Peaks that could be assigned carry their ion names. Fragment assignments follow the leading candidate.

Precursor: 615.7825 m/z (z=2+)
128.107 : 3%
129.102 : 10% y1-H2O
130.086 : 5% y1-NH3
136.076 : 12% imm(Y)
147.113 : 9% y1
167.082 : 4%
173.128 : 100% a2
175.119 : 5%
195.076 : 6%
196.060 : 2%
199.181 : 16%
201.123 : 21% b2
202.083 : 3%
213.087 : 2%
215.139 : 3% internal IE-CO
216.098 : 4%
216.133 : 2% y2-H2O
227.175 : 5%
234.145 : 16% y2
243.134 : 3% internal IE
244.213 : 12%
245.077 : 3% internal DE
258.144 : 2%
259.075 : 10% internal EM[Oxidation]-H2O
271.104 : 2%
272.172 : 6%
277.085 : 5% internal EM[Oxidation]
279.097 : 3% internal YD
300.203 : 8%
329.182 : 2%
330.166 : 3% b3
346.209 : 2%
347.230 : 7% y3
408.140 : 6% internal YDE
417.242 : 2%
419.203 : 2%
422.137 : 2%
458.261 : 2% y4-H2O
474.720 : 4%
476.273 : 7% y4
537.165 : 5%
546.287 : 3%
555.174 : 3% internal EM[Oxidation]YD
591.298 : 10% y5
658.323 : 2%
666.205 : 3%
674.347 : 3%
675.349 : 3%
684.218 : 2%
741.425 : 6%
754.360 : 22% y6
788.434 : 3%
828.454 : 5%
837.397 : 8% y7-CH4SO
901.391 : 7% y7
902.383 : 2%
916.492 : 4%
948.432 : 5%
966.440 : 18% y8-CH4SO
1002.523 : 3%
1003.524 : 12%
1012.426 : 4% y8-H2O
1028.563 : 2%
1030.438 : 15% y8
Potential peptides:
  SIEM[Oxidation]YDEISK | 99%
Elemental formula: C52H83N11O21S
Calculated monoisotopic mass: 1229.5486 Da
Precursor mass error: +1.5 ppm
Bond coverage: 8 of 9
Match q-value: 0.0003
Organism: Entamoeba histolytica
Further peaks fit a co-eluting peptide: LITNIQEAAQK (2+), giving b2 227.18, y3 346.21, y4 417.24, y5 546.29, y6 674.35, y9 1002.52

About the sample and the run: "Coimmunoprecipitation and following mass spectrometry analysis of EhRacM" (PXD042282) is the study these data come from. Organism: Entamoeba histolytica HM-1:IMSS. Experimental condition: strain: HM-1:IMSS; material: trophozoites; genotype: HA-EhRacM overexpression; treatment: DSP crosslinking; medium: BIS medium; extract: anti-HA co-immunoprecipitation eluate. Cleaved with trypsin. MS instrument: Orbitrap Fusion Lumos.